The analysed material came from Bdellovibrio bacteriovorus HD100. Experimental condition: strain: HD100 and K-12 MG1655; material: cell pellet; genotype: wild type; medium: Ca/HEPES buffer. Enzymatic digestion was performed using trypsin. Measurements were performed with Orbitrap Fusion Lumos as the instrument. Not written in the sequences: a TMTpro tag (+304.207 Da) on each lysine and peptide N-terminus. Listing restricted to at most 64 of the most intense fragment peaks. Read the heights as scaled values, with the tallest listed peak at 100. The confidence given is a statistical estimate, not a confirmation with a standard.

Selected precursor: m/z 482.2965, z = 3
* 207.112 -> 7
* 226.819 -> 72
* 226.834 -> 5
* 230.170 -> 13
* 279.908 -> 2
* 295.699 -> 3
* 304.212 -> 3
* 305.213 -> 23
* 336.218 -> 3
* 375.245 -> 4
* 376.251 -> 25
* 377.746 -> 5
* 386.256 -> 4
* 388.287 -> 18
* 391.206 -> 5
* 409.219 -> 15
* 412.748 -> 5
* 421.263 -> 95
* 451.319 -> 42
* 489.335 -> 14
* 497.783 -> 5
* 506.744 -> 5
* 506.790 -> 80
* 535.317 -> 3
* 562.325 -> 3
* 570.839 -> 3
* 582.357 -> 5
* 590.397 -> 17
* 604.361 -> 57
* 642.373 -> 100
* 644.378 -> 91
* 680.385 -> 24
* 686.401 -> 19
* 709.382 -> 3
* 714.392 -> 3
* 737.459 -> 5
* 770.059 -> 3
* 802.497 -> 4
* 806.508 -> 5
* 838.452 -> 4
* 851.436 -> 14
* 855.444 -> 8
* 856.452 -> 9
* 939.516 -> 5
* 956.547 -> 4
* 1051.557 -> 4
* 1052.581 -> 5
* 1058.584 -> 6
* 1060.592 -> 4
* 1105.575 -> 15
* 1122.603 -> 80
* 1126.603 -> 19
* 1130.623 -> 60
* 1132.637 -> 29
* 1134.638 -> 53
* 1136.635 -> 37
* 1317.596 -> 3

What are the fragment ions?
451.319 [y1], 304.212 [y2 2+], 377.746 [y3 2+], 421.263 [y4 2+], 956.547 [y5], 535.317 [y6 2+], 376.251 [b1], 489.335 [b2], 604.361 [b3], 497.783 [b6 2+], 590.397 [y2-NH3], 295.699 [y2-NH3 2+], 737.459 [y3-NH3], 412.748 [y4-NH3 2+], 939.516 [y5-NH3], 391.206 [internal SFR], 305.213 [whole tag]

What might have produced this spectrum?
AIDSFRK
Chance of being right: 99%
Competing matches: none found

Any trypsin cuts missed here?
It contains 1, located after R6.